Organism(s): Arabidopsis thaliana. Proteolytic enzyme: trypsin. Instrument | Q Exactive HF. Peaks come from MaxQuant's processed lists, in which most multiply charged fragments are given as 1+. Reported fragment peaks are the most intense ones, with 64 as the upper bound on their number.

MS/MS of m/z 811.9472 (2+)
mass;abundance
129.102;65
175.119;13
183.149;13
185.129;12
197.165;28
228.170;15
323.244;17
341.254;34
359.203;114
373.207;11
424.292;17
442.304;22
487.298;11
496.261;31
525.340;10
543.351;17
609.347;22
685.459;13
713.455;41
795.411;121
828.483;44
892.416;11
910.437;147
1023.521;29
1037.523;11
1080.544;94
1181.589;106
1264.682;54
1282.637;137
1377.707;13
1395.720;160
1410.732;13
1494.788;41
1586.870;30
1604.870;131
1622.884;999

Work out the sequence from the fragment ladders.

Taking the precursor at m/z 811.9472 with its charge of 2+, we get a neutral mass of 1621.880 Da.

y series, C-terminal end first, starting from the mass of water plus a proton (19.018):
y1 175.119: +156.101 = R
y3 359.203: +184.084 = possibly P + S
y4 496.261: +137.058 = H
y5 609.347: +113.086 = L/I
y? 795.411: +186.064 = possibly W, or A + D, or E + G
y? 910.437: +115.026 = a gap consistent with D
y? 1023.521: +113.084 = L/I
y? 1080.544: +57.023 = G
y? 1181.589: +101.045 = T
y? 1282.637: +101.048 = T
y? 1395.720: +113.083 = L/I
y? 1494.788: +99.068 = V
What is left from the last y ion to MH+: 128.10 = K

b ions: N-terminus first, starting mass one proton (1.007):
b2 228.170: +227.163 = possibly K + V
b3 341.254: +113.084 = L/I
b4 442.304: +101.050 = T
b5 543.351: +101.047 = T
b7 713.455: +170.104 = possibly A + V, or G + L/I
b8 828.483: +115.028 = a gap consistent with D
b? 1264.682: +436.199 = a gap (residues unknown)
Step from the final b ion to the whole peptide (MH+ - H2O): 340.19 = a gap (residues unknown)

That gives KVLTTGL(115.028 Da)(186.064 Da)LH(184.084 Da)R; these steps do not settle the rest. Mass does not tell L from I, so L stands for either.

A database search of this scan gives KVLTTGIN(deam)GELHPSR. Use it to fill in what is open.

N(deam) accounts for the 115.028 gap (calc. 115.027).
GE accounts for the 186.064 gap (calc. 186.064).
PS accounts for the 184.084 gap (calc. 184.085).
Peptide mass: 1621.879 Da (calculated).

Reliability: very high
Peak labels: {"y(1)": 175.119, "y(3)": 359.203, "y(4)": 496.261, "y(5)": 609.347, "y(7)": 795.411, "y(8)": 910.437, "y(9)": 1023.521, "y(10)": 1080.544, "y(11)": 1181.589, "y(12)": 1282.637, "y(13)": 1395.720, "y(14)": 1494.788, "b(2)": 228.170, "b(3)": 341.254, "b(4)": 442.304, "b(5)": 543.351, "b(7)": 713.455, "b(8)": 828.483, "b(12)": 1264.682, "y(13)-H2O": 1377.707, "b(3)-H2O": 323.244, "b(4)-H2O": 424.292, "b(5)-H2O": 525.340, "a(7)": 685.459, "parent": 1622.884, "internal LTTG": 373.207}